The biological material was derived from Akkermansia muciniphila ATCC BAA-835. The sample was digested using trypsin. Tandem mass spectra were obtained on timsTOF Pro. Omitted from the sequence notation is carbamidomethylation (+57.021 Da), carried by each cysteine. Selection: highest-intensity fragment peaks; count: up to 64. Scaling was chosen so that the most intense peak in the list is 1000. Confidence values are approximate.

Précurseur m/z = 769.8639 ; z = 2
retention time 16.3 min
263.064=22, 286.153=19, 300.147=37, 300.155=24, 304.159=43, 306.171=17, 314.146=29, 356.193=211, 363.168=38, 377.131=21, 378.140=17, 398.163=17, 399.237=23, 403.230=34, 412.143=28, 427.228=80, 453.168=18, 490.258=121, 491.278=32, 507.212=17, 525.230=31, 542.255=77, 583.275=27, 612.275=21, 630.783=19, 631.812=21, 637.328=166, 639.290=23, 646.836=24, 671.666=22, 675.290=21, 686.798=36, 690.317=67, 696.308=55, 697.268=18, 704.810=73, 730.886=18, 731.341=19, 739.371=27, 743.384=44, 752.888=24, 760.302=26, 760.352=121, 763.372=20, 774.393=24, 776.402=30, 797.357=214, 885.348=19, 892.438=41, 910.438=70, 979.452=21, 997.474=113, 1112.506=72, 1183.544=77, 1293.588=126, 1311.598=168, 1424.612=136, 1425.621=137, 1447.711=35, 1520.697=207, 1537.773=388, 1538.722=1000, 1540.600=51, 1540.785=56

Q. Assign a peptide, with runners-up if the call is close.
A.
1. INQADSLCFSVER (high, 99%)

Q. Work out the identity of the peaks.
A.
| m/z | ion |
|---|---|
| 286.153 | y(2)-H2O |
| 304.159 | y(2) |
| 314.146 | int(NQA) |
| 356.193 | b(3) |
| 403.230 | y(3) |
| 427.228 | b(4) |
| 490.258 | y(4) |
| 525.230 | b(5)-NH3 |
| 542.255 | b(5) |
| 583.275 | y(10)-H2O²⁺ |
| 637.328 | y(5) |
| 704.810 | y(12)-NH3²⁺ |
| 797.357 | y(6) |
| 892.438 | y(7)-H2O |
| 910.438 | y(7) |
| 979.452 | y(8)-H2O |
| 997.474 | y(8) |
| 1112.506 | y(9) |
| 1183.544 | y(10) |
| 1293.588 | y(11)-H2O |
| 1311.598 | y(11) |
| 1425.621 | y(12) |
| 1538.722 | precursor |

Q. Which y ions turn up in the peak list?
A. y2, y3, y4, y5, y6, y7, y8, y9, y10, y11 and y12.